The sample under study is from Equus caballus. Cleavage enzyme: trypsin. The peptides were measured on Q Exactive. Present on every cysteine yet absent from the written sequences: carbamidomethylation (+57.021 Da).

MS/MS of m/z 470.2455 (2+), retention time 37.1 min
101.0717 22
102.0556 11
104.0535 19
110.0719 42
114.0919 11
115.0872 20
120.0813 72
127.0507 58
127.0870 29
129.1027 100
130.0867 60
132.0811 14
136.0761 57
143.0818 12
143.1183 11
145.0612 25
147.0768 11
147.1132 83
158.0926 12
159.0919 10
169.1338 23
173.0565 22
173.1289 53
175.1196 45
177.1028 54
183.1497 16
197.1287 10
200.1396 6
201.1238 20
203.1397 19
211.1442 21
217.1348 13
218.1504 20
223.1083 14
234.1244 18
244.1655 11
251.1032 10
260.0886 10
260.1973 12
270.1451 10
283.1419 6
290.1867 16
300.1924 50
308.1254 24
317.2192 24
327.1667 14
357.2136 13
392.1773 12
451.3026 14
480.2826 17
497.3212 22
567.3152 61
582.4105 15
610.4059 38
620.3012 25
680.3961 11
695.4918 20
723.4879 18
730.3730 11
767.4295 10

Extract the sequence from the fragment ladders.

Since the precursor at m/z 470.2455 has charge 2+, its neutral mass is 938.476 Da.

Take water plus a proton (19.018) as the start and read the y series from the C-terminus:
y1 147.1132: +128.0954 = K
y2 260.1973: +113.0841 = L/I
y3 317.2192: +57.0219 = G
y4 480.2826: +163.0634 = Y
y5 567.3152: +87.0326 = S
y6 680.3961: +113.0809 = L/I
y7 767.4295: +87.0334 = S
Last y -> MH+ (whole peptide): 172.05 = a gap that could be D + G

b series, read from the N-terminus, starting from a proton (1.007):
b2 173.0565: +172.0492 = a gap that could be D + G
b3 260.0886: +87.0321 = S

These steps get as far as [gap 172.0492]SLSYGLK, leaving the gaps open. Read L as L or I.

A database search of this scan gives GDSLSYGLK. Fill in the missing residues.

GD weighs 172.048, for the gap of 172.0492.
The peptide's calculated mass is 938.471 Da.

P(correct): 99%
Assigned peaks: {"y1-H2O+": 129.1027, "y1+": 147.1132, "y5+": 567.3152, "y1-NH3+": 130.0867, "immonium Y": 136.0761, "y3-NH3+": 300.1924, "a2+": 145.0612, "int. SYG": 308.1254, "y3+": 317.2192, "b2+": 173.0565, "y4+": 480.2826, "y2+": 260.1973, "y6+": 680.3961, "b3+": 260.0886, "y7+": 767.4295}